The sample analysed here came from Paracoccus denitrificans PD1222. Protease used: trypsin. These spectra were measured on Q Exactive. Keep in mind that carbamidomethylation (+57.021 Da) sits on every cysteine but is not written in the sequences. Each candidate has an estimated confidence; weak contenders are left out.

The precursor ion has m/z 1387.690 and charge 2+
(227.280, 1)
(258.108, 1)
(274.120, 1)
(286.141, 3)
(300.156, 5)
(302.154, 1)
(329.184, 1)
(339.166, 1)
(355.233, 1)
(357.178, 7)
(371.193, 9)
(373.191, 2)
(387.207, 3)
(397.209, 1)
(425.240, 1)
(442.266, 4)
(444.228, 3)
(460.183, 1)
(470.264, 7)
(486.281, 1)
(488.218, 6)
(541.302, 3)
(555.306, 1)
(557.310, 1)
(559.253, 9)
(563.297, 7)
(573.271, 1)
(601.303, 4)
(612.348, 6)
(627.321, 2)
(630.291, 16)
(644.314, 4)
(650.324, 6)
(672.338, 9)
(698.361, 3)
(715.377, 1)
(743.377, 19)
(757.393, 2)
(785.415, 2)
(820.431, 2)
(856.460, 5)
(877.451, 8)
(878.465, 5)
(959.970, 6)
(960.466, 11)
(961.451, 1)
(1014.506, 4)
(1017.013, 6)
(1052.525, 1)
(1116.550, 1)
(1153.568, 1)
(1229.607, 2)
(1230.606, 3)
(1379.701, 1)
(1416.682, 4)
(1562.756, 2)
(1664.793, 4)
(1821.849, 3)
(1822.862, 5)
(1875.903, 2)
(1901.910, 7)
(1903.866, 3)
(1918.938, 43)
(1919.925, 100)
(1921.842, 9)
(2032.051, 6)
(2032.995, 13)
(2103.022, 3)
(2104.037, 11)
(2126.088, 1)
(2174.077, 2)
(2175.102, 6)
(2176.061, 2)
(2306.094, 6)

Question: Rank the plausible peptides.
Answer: IADAVMAALPGTTFWNTHGGLSPQYR
Reliability: 99%

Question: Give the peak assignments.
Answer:
m/z 563.297: y4
m/z 650.324: y5
m/z 820.431: y7
m/z 877.451: y8
m/z 1014.506: y9
m/z 1229.607: y11
m/z 1562.756: y13
m/z 1821.849: y16
m/z 1918.938: y17
m/z 959.970: y17 2+
m/z 2103.022: y19
m/z 2174.077: y20
m/z 300.156: b3
m/z 371.193: b4
m/z 470.264: b5
m/z 601.303: b6
m/z 672.338: b7
m/z 743.377: b8
m/z 856.460: b9
m/z 1901.910: y17-NH3
m/z 442.266: a5
m/z 715.377: a8
m/z 258.108: ADA internal
m/z 274.120: MAA internal
m/z 286.141: DAV internal
m/z 302.154: AVM internal
m/z 357.178: ADAV internal
m/z 373.191: AVMA internal
m/z 387.207: MAAL internal
m/z 960.466: y17 2+ isotope
m/z 1822.862: y16 isotope

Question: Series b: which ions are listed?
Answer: b3, b4, b5, b6, b7, b8 and b9.

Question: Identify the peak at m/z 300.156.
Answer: m/z 300.156 corresponds to b3, i.e. the first 3 residues (IAD), charge 1+.